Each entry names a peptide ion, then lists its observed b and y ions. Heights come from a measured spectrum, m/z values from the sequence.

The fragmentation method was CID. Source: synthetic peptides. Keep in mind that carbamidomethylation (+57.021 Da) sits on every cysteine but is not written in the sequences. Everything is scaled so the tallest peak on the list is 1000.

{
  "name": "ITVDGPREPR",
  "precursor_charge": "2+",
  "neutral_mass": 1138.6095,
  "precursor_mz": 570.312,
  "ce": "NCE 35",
  "MZ": [272.172, 356.198, 868.452, 175.119, 557.315, 739.410, 413.712, 429.234, 513.770, 583.309, 711.390, 215.139, 401.214, 654.368, 826.417, 463.246, 965.505],
  "relInt": [1000, 990, 880, 80, 40, 40, 30, 30, 30, 30, 30, 20, 20, 20, 20, 10, 10],
  "annotation": ["y2", "y6(2+)", "b8", "y1", "y4", "b7", "y7(2+)", "b4", "y9(2+)", "b6", "y6", "b2", "y3", "y5", "y7", "y8(2+)", "b9"]
}

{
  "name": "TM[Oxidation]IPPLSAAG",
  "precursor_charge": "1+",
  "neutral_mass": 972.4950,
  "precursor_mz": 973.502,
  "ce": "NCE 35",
  "MZ": [612.335, 898.470, 827.433, 756.396, 669.364, 725.419, 515.282],
  "relInt": [1000, 580, 540, 370, 290, 230, 20],
  "annotation": ["y7", "b9", "b8", "b7", "b6", "y8", "y6"]
}

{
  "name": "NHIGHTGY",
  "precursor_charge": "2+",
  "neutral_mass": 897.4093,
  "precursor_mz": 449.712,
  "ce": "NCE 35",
  "MZ": [534.231, 252.109, 365.193, 647.315, 392.690, 359.175, 559.274, 340.150, 330.664, 182.081, 239.103, 660.321, 422.215, 717.343, 280.140, 477.209],
  "relInt": [1000, 920, 910, 830, 650, 620, 480, 380, 370, 240, 180, 150, 80, 80, 60, 60],
  "annotation": ["y5", "b2", "b3", "y6", "y7(2+)", "b7(2+)", "b5", "y3", "b6(2+)", "y1", "y2", "b6", "b4", "b7", "b5(2+)", "y4"]
}

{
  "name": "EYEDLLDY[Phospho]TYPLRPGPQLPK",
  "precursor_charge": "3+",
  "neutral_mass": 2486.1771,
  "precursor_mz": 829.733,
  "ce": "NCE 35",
  "MZ": [919.466, 862.924, 551.840, 805.411, 633.372, 1033.522, 736.435, 976.008, 1098.043, 683.896, 763.351, 650.267, 878.378, 446.772, 1102.673, 1122.517, 1171.043, 876.382, 1121.407, 368.721, 422.156, 503.314, 582.361, 892.536, 1005.620, 1065.975, 243.158, 357.250, 639.382, 924.908, 953.419, 1222.455, 1385.518],
  "relInt": [1000, 800, 420, 270, 260, 250, 170, 160, 120, 90, 80, 50, 50, 40, 40, 40, 40, 30, 30, 20, 20, 20, 20, 20, 20, 20, 10, 10, 10, 10, 10, 10, 10],
  "annotation": ["y15(2+)", "y14(2+)", "y10(2+)", "y13(2+)", "y11(2+)", "y17(2+)", "y7", "y16(2+)", "y18(2+)", "y12(2+)", "b6", "b5", "b7", "y8(2+)", "y10", "b18(2+)", "b19(2+)", "b13(2+)", "b8", "y7(2+)", "b3", "y9(2+)", "y5", "y8", "y9", "b17(2+)", "y4(2+)", "y3", "y6", "b14(2+)", "b15(2+)", "b9", "b10"]
}

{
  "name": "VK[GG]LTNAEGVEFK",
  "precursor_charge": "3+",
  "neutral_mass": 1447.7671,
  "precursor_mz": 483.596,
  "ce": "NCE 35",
  "MZ": [579.314, 435.738, 371.216, 708.356, 390.200, 423.224, 670.388, 741.425, 464.248, 294.181, 455.298, 522.292, 342.214, 354.682, 578.304, 513.783, 556.345, 779.393, 335.698, 554.288, 447.222, 651.838, 261.650, 290.160, 497.746, 927.489],
  "relInt": [1000, 540, 320, 300, 180, 160, 160, 150, 140, 120, 110, 100, 70, 70, 70, 60, 60, 60, 40, 40, 30, 30, 20, 20, 20, 20],
  "annotation": ["y5", "b7(2+)", "b6(2+)", "y6", "y7(2+)", "y3", "b5", "b6", "b8(2+)", "y2", "b3", "y4", "b2", "y6(2+)", "b10(2+)", "b9(2+)", "b4", "y7", "b5(2+)", "y10(2+)", "y8(2+)", "b11(2+)", "y4(2+)", "y5(2+)", "y9(2+)", "b8"]
}

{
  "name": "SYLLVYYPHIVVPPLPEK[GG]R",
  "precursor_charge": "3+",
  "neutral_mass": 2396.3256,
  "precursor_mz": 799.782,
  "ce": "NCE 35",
  "MZ": [475.775, 961.038, 911.504, 1017.580, 950.542, 643.352, 1447.798, 748.441, 829.972, 364.187, 477.271, 576.339, 853.489, 724.403, 739.403, 674.869, 699.914, 756.436, 772.929, 999.519, 1074.122, 251.103, 427.248, 525.309, 417.257, 625.334, 902.466, 1049.610, 546.299, 322.180, 1348.730, 821.456, 877.998, 926.524, 1112.114, 1148.679, 378.722, 631.385, 991.045, 1136.578, 1249.662],
  "relInt": [1000, 660, 440, 400, 330, 210, 210, 170, 170, 160, 140, 130, 130, 110, 100, 80, 80, 80, 80, 80, 70, 60, 60, 60, 50, 50, 50, 50, 40, 30, 30, 20, 20, 20, 20, 20, 10, 10, 10, 10, 10],
  "annotation": ["y7(2+)", "y15(2+)", "y14(2+)", "y16(2+)", "y7", "y4", "b12", "y12(2+)", "y13(2+)", "b3", "b4", "b5", "y6", "b12(2+)", "b6", "b11(2+)", "y11(2+)", "y5", "b13(2+)", "b8", "y17(2+)", "b2", "y6(2+)", "y8(2+)", "y2", "b10(2+)", "b7", "y8", "y3", "y4(2+)", "b11", "b14(2+)", "b15(2+)", "b16(2+)", "b18(2+)", "y9", "y5(2+)", "y10(2+)", "b17(2+)", "b9", "b10"]
}

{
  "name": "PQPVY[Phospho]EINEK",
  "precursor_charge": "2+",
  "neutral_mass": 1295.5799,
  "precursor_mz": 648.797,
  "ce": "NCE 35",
  "MZ": [1071.476, 226.119, 536.242, 632.325, 875.355, 390.198, 503.282, 600.271, 907.396, 974.423, 1150.482, 422.240, 794.312, 1021.439],
  "relInt": [1000, 190, 110, 30, 30, 20, 20, 20, 20, 20, 20, 10, 10, 10],
  "annotation": ["y8", "b2", "y8(2+)", "y5", "y6", "y3", "y4", "y9(2+)", "b7", "y7", "b9", "b4", "b6", "b8"]
}

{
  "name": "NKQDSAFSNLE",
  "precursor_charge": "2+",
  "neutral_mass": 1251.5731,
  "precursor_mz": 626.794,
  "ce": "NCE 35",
  "MZ": [553.267, 609.288, 791.368, 462.219, 644.300, 992.443, 573.263, 1010.443, 882.384, 261.145, 486.231, 878.400, 1105.527, 680.325, 569.772, 767.357, 496.725, 243.145, 371.204, 375.187, 396.188, 439.704, 1138.537],
  "relInt": [1000, 640, 550, 340, 250, 210, 170, 150, 130, 120, 120, 120, 120, 110, 100, 100, 70, 50, 50, 40, 10, 10, 10],
  "annotation": ["b10(2+)", "y5", "b7", "y4", "b6", "b9", "b5", "y9", "y8", "y2", "b4", "b8", "b10", "y6", "y10(2+)", "y7", "b9(2+)", "b2", "b3", "y3", "b7(2+)", "b8(2+)", "y10"]
}

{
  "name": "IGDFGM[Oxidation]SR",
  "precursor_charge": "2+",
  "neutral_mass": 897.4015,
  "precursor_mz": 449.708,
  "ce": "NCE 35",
  "MZ": [466.208, 785.325, 728.303, 613.276, 286.140, 364.655, 171.113, 433.208, 409.186, 262.151, 175.119, 393.166, 637.265, 490.230, 307.142, 724.297],
  "relInt": [1000, 830, 810, 620, 480, 370, 290, 280, 170, 120, 100, 90, 70, 50, 20, 20],
  "annotation": ["y4", "y7", "y6", "y5", "b3", "y6(2+)", "b2", "b4", "y3", "y2", "y1", "y7(2+)", "b6", "b5", "y5(2+)", "b7"]
}

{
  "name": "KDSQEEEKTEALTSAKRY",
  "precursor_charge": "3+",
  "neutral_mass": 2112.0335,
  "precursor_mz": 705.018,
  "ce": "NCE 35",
  "MZ": [992.977, 935.463, 725.394, 624.346, 838.478, 909.515, 638.289, 827.918, 974.443, 570.306, 846.348, 537.314, 763.396, 1038.558, 602.770, 455.261, 466.277, 588.262, 1139.605, 538.249, 634.354, 717.305, 745.354, 888.437, 244.129, 338.182, 363.201, 694.831, 891.947, 419.743, 459.220, 1204.533],
  "relInt": [1000, 829, 780, 732, 366, 317, 244, 244, 219, 195, 195, 171, 171, 146, 122, 98, 98, 98, 98, 73, 73, 73, 73, 73, 49, 49, 49, 49, 49, 24, 24, 24],
  "annotation": ["y17(2+)", "y16(2+)", "y6", "y5", "y7", "y8", "b11(2+)", "y14(2+)", "b8", "y10(2+)", "b7", "y4", "y13(2+)", "y9", "b10(2+)", "y8(2+)", "y3", "b5", "y10", "b9(2+)", "y11(2+)", "b6", "b13(2+)", "b16(2+)", "b2", "y2", "y6(2+)", "b12(2+)", "y15(2+)", "y7(2+)", "b4", "b10"]
}

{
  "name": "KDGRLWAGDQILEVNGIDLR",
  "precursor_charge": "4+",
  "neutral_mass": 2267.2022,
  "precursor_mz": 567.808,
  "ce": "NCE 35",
  "MZ": [741.889, 620.825, 494.928, 677.367, 527.951, 687.378, 451.914, 584.972, 573.336, 791.423, 403.230, 288.203, 876.955, 516.314, 786.447, 500.254, 661.009, 915.489, 393.727, 514.790, 622.667, 344.193, 414.230, 458.248, 698.704, 714.043, 848.444, 175.119, 376.525, 457.252, 675.701, 692.875, 756.415, 244.129, 258.661, 442.741, 635.362, 849.944],
  "relInt": [1000, 500, 410, 360, 340, 260, 250, 250, 200, 190, 170, 120, 100, 90, 80, 70, 70, 70, 50, 50, 50, 40, 40, 40, 40, 30, 30, 20, 20, 20, 20, 20, 20, 10, 10, 10, 10, 10],
  "annotation": ["b13(2+)", "b11(2+)", "b13(3+)", "b12(2+)", "b14(3+)", "y6", "b12(3+)", "b16(3+)", "y5", "b14(2+)", "y3", "y2", "b16(2+)", "y4", "y7", "b9(2+)", "b18(3+)", "y8", "y7(2+)", "y9(2+)", "b17(3+)", "y6(2+)", "b7(2+)", "y8(2+)", "b19(3+)", "y19(3+)", "b15(2+)", "y1", "b10(3+)", "b4", "y18(3+)", "y12(2+)", "b6", "b2", "y4(2+)", "b8(2+)", "y11(2+)", "y15(2+)"]
}

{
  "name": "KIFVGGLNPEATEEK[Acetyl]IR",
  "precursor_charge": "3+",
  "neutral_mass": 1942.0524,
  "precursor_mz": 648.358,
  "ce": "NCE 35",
  "MZ": [587.351, 884.978, 678.862, 829.493, 614.340, 557.791, 716.394, 817.441, 888.479, 828.436, 743.383, 528.298, 458.309, 563.816, 715.450, 409.224, 488.323, 288.203, 1055.588, 444.743, 1126.625, 777.910, 415.250, 358.701, 728.376, 851.444, 1114.574, 1227.673, 242.186, 389.255, 463.777, 602.366, 671.354, 699.865, 545.345, 1017.521, 1228.617, 907.986, 1356.716],
  "relInt": [1000, 910, 640, 640, 520, 470, 470, 460, 420, 380, 370, 340, 310, 290, 180, 160, 160, 140, 130, 100, 80, 70, 60, 40, 40, 40, 40, 40, 30, 30, 30, 30, 30, 30, 20, 20, 20, 10, 10],
  "annotation": ["y4", "b16(2+)", "b13(2+)", "b8", "b12(2+)", "y9(2+)", "y5", "y6", "y7", "b15(2+)", "b14(2+)", "b10(2+)", "y3", "b11(2+)", "b7", "y6(2+)", "b4", "y2", "b10", "y7(2+)", "b11", "y14(2+)", "b8(2+)", "y5(2+)", "y13(2+)", "y15(2+)", "y9", "b12", "b2", "b3", "b9(2+)", "b6", "y11(2+)", "y12(2+)", "b5", "y8", "y10", "y16(2+)", "b13"]
}

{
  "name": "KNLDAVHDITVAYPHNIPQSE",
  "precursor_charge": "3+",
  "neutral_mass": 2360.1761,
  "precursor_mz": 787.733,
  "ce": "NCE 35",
  "MZ": [951.497, 720.878, 1064.053, 460.204, 639.346, 921.442, 1084.506, 1155.543, 461.225, 603.828, 1117.048, 1107.579, 894.955, 1000.023, 447.227, 503.769, 554.293, 641.362, 769.404, 945.971, 1254.611, 1355.659, 235.092, 573.288, 687.331, 824.390, 837.934, 893.448, 1277.685],
  "relInt": [1000, 260, 240, 230, 220, 140, 100, 80, 60, 60, 60, 50, 40, 40, 30, 30, 30, 30, 20, 20, 20, 20, 10, 10, 10, 10, 10, 10, 10],
  "annotation": ["b17(2+)", "b13(2+)", "b19(2+)", "y4", "b12(2+)", "y8", "y9", "y10", "y8(2+)", "b11(2+)", "y20(2+)", "b10", "b16(2+)", "b18(2+)", "b8(2+)", "b9(2+)", "b10(2+)", "b6", "b14(2+)", "y17(2+)", "y11", "y12", "y2", "y5", "y6", "y7", "b15(2+)", "b8", "b12"]
}